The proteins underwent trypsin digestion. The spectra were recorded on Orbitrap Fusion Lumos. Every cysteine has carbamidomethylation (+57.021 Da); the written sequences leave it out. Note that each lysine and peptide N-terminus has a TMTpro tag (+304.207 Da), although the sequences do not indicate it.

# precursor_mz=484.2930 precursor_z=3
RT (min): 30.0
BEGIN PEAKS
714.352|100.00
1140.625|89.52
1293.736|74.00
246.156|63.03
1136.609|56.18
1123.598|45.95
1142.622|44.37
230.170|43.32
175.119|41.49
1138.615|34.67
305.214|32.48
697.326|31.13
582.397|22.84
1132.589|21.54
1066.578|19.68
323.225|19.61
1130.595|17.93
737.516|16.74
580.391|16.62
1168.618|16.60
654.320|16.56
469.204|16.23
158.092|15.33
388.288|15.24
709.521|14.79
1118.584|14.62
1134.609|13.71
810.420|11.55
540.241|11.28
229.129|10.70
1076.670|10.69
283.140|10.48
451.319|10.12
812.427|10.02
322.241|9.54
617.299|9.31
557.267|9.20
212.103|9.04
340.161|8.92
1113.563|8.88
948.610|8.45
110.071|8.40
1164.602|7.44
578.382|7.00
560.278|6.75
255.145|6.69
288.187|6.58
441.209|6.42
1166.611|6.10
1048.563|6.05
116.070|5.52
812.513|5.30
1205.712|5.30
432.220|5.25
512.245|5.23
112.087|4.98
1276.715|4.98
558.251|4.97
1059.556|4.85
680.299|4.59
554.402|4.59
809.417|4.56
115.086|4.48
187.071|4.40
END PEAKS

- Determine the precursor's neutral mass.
  1449.857 Da [(m/z − 1.00728) × 3].

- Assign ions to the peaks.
  imm(R-NH3) (112.087); y(1)-NH3 (158.092); y(1) (175.119); int(PGG) (212.103); y(2)-NH3 (229.129); y(2) (246.156); int(PGGA) (283.140); cleaved tag (305.214); int(PGGAG) (340.161); y(4) (432.220); int(PGGAGE) (469.204); y(6) (560.278); y(7) (617.299); y(8)-NH3 (697.326); a(1) (709.521); y(8) (714.352); b(1) (737.516); b(4) (948.610); b(6) (1076.670); b(7) (1205.712)

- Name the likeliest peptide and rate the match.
  KPGGAGEAR (confidence 0.95)

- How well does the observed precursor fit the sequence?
  The expected m/z is 484.2922, making the error +1.6 ppm.

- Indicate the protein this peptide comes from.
  1-acyl-sn-glycerol-3-phosphate acyltransferase alpha (Agpat1, O35083), residues 276 to 284.